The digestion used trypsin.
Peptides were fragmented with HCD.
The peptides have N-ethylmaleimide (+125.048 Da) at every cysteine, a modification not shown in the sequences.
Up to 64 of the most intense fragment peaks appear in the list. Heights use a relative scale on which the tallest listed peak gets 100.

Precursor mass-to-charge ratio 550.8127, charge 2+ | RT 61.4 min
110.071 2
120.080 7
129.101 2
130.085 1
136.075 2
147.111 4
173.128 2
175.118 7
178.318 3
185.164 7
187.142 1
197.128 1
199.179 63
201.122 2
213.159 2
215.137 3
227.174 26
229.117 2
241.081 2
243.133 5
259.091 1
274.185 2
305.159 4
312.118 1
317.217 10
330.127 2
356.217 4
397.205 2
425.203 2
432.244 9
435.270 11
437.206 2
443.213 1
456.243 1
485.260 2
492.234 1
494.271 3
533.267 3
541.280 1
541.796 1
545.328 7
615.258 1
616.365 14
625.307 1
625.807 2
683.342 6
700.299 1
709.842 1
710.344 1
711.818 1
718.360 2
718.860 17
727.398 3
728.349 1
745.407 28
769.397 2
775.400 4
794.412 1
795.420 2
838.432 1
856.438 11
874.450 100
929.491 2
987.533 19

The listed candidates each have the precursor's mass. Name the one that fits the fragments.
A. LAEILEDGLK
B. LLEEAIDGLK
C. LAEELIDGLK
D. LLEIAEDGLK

It is B, LLEEAIDGLK. Matched b and y ion counts: 5 for A, 12 for B, 7 for C and 9 for D.

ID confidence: 0.99
Marked peaks: y8 at 874.450, a2 at 199.179, y7 at 745.407, b2 at 227.174, y9 at 987.533, y6 at 616.365, y8-H2O at 856.438, y3 at 317.217, y4 at 432.244, y5 at 545.328, int(LE) at 243.133, b3 at 356.217, y1 at 147.111, y9++ at 494.271, int(LE-CO) at 215.137, y7-H2O at 727.398, int(ID-CO) at 201.122, y1-H2O at 129.101, b4 at 485.260, int(EEA) at 330.127, int(EE-H2O) at 241.081, int(ID) at 229.117, int(LEEA) at 443.213, int(EE) at 259.091, int(EEA-H2O) at 312.118, y1-NH3 at 130.085